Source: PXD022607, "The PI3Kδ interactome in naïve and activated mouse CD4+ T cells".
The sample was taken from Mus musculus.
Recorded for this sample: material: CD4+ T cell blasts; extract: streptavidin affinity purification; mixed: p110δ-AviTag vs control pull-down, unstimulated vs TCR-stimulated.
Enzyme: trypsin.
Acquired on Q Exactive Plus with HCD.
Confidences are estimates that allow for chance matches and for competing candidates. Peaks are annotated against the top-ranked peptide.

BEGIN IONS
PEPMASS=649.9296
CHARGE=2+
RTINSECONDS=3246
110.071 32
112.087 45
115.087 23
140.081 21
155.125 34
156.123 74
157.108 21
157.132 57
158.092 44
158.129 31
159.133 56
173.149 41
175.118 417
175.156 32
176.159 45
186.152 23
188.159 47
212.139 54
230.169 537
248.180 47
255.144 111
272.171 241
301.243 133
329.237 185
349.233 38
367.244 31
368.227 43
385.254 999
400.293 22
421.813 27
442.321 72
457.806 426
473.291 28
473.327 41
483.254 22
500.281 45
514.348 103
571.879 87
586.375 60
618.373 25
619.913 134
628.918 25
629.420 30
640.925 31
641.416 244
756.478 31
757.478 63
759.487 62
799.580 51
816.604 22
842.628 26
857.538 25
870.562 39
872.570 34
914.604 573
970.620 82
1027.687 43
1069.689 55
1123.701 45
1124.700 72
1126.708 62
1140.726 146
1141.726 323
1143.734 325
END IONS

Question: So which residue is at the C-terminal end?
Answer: R, arginine.

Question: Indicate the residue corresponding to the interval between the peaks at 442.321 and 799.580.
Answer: A difference of 357.259 is observed; it matches lysine (K) with a TMT 6/10/11-plex tag, residue mass 357.258.

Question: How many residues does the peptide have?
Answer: It has 7 residues.

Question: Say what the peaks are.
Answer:
immonium R-NH3 112.09
y1-H2O 157.11
y1-NH3 158.09
y1 175.12
cleaved tag 230.17
y2-NH3 255.14
y2 272.17
a1 301.24
b1 329.24
y3-H2O 367.24
y3-NH3 368.23
y3 385.25
b2 442.32
b4²⁺ 457.81
internal-K[TMT6plex]D 473.29
y4-NH3 483.25
y4 500.28
b5²⁺ 514.35
internal-LK[TMT6plex]D 586.38
parent-H2O²⁺ 640.93
parent-NH3²⁺ 641.42
b3 799.58
y5 857.54
b4 914.60
y6 970.62
b5 1027.69

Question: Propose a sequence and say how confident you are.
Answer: [TMT6plex]-VLK[TMT6plex]DLPR
Confidence: 99%
Could also be: -

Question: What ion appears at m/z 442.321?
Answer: The m/z 442.321 peak is b2, meaning the first 2 residues (VL), charge 1+.

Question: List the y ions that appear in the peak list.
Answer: y1, y2, y3, y4, y5 and y6.